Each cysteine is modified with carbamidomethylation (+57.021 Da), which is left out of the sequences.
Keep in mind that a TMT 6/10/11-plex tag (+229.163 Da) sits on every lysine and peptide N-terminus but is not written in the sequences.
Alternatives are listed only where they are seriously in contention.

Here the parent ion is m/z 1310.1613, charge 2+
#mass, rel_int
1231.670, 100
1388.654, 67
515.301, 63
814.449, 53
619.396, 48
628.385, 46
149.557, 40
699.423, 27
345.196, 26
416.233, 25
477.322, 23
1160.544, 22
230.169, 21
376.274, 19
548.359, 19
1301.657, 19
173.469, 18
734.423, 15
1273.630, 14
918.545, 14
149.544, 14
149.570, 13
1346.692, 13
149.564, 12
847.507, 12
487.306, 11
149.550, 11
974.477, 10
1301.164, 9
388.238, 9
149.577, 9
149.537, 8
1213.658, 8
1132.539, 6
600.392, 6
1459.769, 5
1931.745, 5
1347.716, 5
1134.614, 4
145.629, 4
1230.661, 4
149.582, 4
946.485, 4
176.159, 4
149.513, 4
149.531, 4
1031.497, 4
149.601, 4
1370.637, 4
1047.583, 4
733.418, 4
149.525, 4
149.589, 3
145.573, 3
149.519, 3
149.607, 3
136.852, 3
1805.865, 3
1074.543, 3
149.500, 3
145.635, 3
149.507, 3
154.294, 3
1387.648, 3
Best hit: DAVIADCGELDPSEALDAATK (0.99)
Formula: C105[13C]8H185N25[15N]2O41S
Cleavages seen: 20 of 20
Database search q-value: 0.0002
Protein: peptidylprolyl isomerase (CTHT_0046150, G0S9J9)
Species: Chaetomium thermophilum
Residues whose order the peaks leave open: none
Peak identities: 230.169 whole tag | 345.196 b1 | 376.274 y1 | 388.238 a2 | 416.233 b2 | 477.322 y2 | 487.306 a3 | 515.301 b3 | 548.359 y3 | 600.392 a4 | 619.396 y4 | 628.385 b4 | 699.423 b5 | 734.423 y5 | 814.449 b6 | 847.507 y6 | 918.545 y7 | 946.485 a7 | 974.477 b7 | 1031.497 b8 | 1047.583 y8 | 1134.614 y9 | 1160.544 b9 | 1213.658 y10-H2O | 1231.670 y10 | 1273.630 b10 | 1301.164 prec-H2O^2 | 1301.657 prec-NH3^2 | 1346.692 y11 | 1370.637 b11-H2O | 1388.654 b11 | 1459.769 y12 | 1805.865 y15

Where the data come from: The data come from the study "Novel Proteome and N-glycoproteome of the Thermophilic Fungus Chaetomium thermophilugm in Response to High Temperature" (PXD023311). Species sampled: Thermochaetoides thermophila. Experimental condition: strain: CGMCC 3.17990; material: mycelium; medium: CCM medium; time: 3 days growth; temperature: 30, 50 and 55 °C mixed in one TMT set; fraction: 3. The digestion used trypsin. Mass spectrometer Q Exactive Plus, fragmentation HCD.